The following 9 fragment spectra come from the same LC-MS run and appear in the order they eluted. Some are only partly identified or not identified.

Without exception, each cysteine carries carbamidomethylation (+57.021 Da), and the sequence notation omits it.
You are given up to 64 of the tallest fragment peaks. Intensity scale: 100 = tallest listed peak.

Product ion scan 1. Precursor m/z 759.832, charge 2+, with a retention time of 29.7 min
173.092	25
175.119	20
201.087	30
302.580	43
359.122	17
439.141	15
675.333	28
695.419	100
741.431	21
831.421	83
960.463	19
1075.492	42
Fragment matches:
mz,ion
675.333,y6+
831.421,y8+
960.463,y9+
1075.492,y10+
201.087,b2+
173.092,a2+
359.122,int(DDQ)
Proposed peptide: AEGGEDEGVDDQAVK (0.90)
Molecular formula: C60H95N17O29
Matched intensity: 55%

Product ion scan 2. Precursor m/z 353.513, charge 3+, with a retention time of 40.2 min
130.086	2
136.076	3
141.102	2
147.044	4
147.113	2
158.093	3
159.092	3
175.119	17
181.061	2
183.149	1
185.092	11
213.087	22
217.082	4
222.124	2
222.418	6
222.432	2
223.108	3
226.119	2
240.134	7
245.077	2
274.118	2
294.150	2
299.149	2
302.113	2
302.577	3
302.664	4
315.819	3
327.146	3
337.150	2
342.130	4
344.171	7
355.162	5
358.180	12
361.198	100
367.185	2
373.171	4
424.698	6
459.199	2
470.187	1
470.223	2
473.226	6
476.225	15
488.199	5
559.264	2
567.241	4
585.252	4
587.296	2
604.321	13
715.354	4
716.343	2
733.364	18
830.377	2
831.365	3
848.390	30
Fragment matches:
mz,ion
175.119,y1+
361.198,y2+
476.225,y3+
604.321,y4+
302.664,y4++
733.364,y5+
367.185,y5++
848.390,y6+
424.698,y6++
473.226,y7++
315.819,y7+++
158.093,y1-NH3+
344.171,y2-NH3+
459.199,y3-NH3+
587.296,y4-NH3+
294.150,y4-NH3++
715.354,y5-H2O+
716.343,y5-NH3+
358.180,y5-H2O++
830.377,y6-H2O+
831.365,y6-NH3+
183.149,a2+
185.092,int(PD-CO)
213.087,int(PD)
217.082,int(DE-CO)
245.077,int(DE)
274.118,int(DW-CO)
302.113,int(DW)
342.130,int(PDE)
355.162,int(DEK-H2O)
373.171,int(DEK)
470.223,int(PDEK)
488.199,int(DEKD)
585.252,int(PDEKD)
159.092,imm. W
Proposed peptide: LPDEKDWR (0.99)
Molecular formula: C47H71N13O15
Matched intensity: 86%

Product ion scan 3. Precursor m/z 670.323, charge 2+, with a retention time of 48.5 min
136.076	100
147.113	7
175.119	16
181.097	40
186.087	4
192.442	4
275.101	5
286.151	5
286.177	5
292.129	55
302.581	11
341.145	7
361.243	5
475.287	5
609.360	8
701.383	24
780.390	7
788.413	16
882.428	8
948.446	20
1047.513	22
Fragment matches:
mz,ion
147.113,y1+
361.243,y3+
475.287,y4+
701.383,y6+
788.413,y7+
948.446,y8+
1047.513,y9+
292.129,b2+
275.101,b2-NH3+
341.145,int(PEN)
136.076,imm. Y
Proposed peptide: YQVCSPENLTK at M+1 (0.99)
Molecular formula: C57H91N15O20S
Matched intensity: 71%

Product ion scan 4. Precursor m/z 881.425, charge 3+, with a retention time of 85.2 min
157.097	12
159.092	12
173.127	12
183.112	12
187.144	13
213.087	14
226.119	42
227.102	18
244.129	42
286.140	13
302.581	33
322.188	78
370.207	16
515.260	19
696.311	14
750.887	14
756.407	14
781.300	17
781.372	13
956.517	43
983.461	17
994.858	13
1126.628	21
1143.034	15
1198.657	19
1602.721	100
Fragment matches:
mz,ion
322.188,y2+
696.311,y6+
983.461,y9+
1602.721,y14+
1143.034,y21++
157.097,b2+
244.129,b3+
226.119,b3-H2O+
213.087,int(PD)
286.140,int(TPS)
370.207,int(PSGK)
Proposed peptide: VGSIPDTPSGKPMYLDTSVMGADFR at M+1 (0.90)
Molecular formula: C115H181N29O38S2
Matched intensity: 57%

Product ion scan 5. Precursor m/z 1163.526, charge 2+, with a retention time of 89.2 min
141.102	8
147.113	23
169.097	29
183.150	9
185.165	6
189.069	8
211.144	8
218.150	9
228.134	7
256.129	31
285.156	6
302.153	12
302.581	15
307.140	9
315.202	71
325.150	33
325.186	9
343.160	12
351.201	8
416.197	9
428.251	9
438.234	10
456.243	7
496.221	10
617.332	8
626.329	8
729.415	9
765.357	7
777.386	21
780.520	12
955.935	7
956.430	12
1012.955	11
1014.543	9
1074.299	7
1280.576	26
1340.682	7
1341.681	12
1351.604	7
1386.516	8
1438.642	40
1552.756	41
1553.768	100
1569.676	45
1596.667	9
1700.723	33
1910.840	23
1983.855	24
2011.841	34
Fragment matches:
mz,ion
147.113,y1+
218.150,y2+
315.202,y3+
765.357,y8+
1280.576,y13+
1351.604,y14+
1438.642,y15+
1569.676,y16+
1700.723,y17+
1910.840,y19+
955.935,y19++
1012.955,y20++
189.069,b2+
302.153,b3+
416.197,b4+
626.329,b6+
2011.841,b20+
496.221,b5-NH3+
1983.855,a20+
141.102,int(PA-CO)
169.097,int(PA)
183.150,int(PI-CO)
211.144,int(PI)
228.134,int(IN)
285.156,int(GIN)
325.186,int(INP)
956.430,y19++ M+1
Proposed peptide: MGINPIMMSAGELESGNAGEPAK + a sodium ion in place of a proton (+21.982 Da) (site open) (0.90)

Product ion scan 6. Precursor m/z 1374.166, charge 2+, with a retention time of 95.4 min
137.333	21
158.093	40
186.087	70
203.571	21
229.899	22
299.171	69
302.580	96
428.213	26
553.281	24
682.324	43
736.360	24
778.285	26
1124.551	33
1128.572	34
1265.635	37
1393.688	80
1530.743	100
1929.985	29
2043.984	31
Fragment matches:
mz,ion
553.281,y4+
682.324,y5+
1128.572,y9+
1265.635,y10+
1393.688,y12+
1530.743,y13+
2043.984,y18+
1124.551,y20++
186.087,b2+
299.171,b3+
428.213,b4+
158.093,a2+
Proposed peptide: NAIEAGFDGVEIHGAHGYLLEQFMK at M+1 (0.90)
Molecular formula: C124H184N32O37S
Matched intensity: 71%

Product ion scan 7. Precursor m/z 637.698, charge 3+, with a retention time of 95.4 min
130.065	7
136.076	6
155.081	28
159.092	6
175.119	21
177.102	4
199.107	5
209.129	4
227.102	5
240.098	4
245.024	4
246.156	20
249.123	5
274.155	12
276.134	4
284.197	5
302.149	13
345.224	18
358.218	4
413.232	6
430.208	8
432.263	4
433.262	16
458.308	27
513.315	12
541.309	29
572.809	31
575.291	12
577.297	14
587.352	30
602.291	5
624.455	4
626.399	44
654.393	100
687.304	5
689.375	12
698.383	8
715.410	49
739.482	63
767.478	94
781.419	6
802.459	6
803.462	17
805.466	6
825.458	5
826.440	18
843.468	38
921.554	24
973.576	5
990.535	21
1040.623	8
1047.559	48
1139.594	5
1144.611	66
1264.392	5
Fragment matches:
mz,ion
246.156,y2+
345.224,y3+
458.308,y4+
587.352,y5+
715.410,y6+
843.468,y7+
990.535,y8+
1047.559,y9+
1144.611,y10+
572.809,y10++
541.309,b5+
654.393,b6+
767.478,b7+
921.554,b9+
698.383,y6-NH3+
825.458,y7-H2O+
826.440,y7-NH3+
413.232,y7-H2O++
177.102,b3-H2O++
513.315,a5+
626.399,a6+
739.482,a7+
155.081,int(PG)
276.134,int(FQ)
284.197,int(GLL)
302.149,int(PGF)
430.208,int(PGFQ)
Proposed peptide: DRVGLLLPGFQQELVGR[Methyl] (0.55); other (0.45)

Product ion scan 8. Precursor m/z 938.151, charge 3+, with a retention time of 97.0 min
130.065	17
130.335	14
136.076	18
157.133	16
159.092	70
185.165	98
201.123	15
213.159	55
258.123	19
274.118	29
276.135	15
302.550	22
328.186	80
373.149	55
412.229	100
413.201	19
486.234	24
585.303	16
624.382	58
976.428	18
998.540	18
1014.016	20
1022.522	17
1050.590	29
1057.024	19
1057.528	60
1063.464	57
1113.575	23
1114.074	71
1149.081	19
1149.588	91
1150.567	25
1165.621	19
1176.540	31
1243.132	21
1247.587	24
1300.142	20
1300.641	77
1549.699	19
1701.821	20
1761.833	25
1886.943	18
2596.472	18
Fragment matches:
mz,ion
412.229,y3+
624.382,y5+
1050.590,y9+
1165.621,y10+
1057.024,y19++
1113.575,y20++
1149.081,y21++
213.159,b2+
328.186,b3+
585.303,b5+
998.540,b9+
185.165,a2+
201.123,int(LS)
258.123,int(WA)
373.149,int(DWA)
413.201,int(PTDV)
486.234,int(LDWA)
136.076,imm. Y
159.092,imm. W
1057.528,y19++ M+1
1114.074,y20++ M+1
1149.588,y21++ M+1
Proposed peptide: VLDWALSGRPGGCYLDLPTDVLHQK at M+2 (0.90)
Molecular formula: C126H196N34O37S
Matched intensity: 65%

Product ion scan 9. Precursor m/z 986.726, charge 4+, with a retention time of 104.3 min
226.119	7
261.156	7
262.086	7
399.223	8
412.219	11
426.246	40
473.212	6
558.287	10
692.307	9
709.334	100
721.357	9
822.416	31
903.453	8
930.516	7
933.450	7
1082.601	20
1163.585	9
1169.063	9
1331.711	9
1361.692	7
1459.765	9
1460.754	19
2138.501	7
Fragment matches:
mz,ion
261.156,y2+
709.334,y6+
822.416,y7+
1163.585,y10+
1361.692,y12+
558.287,b6+
721.357,b7+
692.307,y6-NH3+
933.450,y8-NH3+
412.219,b5-H2O+
903.453,b9-H2O+
Proposed peptide: LGGTTQYTVNNQM[Oxidation]VNATLMNIADNPTNVQLPGMYNK at M+2 (0.25); LGGTTQYTVNNQMVNATLM[Oxidation]NIADNPTNVQLPGMYNK at M+2 (0.25); other (0.50)
The fragments leave the site open.

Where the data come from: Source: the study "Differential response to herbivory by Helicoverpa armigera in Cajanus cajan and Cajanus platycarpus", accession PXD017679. The specimen is from Cajanus cajan. Leaf protein extraction, FASP digestion with trypsin, C18 stage-tip cleanup, LC-MS/MS on Q Exactive HF. Sample details: material: leaf. Digestion was done with trypsin. Data were collected on Q Exactive HF.